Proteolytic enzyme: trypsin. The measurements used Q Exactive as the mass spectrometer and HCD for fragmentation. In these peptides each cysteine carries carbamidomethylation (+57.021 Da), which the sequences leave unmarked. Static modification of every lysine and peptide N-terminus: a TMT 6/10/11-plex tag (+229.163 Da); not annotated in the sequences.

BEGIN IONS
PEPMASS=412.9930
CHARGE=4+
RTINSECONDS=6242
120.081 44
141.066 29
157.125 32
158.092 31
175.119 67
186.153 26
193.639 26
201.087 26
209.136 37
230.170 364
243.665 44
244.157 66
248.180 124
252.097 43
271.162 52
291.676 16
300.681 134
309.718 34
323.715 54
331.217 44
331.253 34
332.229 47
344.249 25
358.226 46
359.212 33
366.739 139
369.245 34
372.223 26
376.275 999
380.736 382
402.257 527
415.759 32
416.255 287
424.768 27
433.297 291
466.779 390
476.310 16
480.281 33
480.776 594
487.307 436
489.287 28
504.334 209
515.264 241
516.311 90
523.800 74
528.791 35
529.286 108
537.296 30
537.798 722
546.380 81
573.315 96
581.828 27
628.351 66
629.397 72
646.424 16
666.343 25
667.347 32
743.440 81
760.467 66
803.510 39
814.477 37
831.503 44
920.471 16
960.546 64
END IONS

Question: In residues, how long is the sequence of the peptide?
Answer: 10 residues in total.

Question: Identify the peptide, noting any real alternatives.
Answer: RFLNAENAQK
Match confidence: confident

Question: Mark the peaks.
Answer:
- 120.081: imm. F
- 193.639: b1^2
- 201.087: int AE
- 230.170: cleaved tag
- 244.157: y2-17^2
- 323.715: b3^2
- 372.223: b4-17^2
- 376.275: y1
- 380.736: b4^2
- 416.255: b5^2
- 480.776: b6^2
- 487.307: y2-17
- 504.334: y2
- 516.311: b2-17
- 528.791: b7-18^2
- 529.286: b7-17^2
- 537.798: b7^2
- 573.315: b8^2
- 629.397: b3-17
- 646.424: b3
- 743.440: b4-17
- 760.467: b4
- 803.510: a5
- 814.477: b5-17
- 831.503: b5
- 960.546: b6

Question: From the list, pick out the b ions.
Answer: b1, b3, b4, b5, b6, b7 and b8.

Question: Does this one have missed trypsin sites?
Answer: Missed after R1; count 1.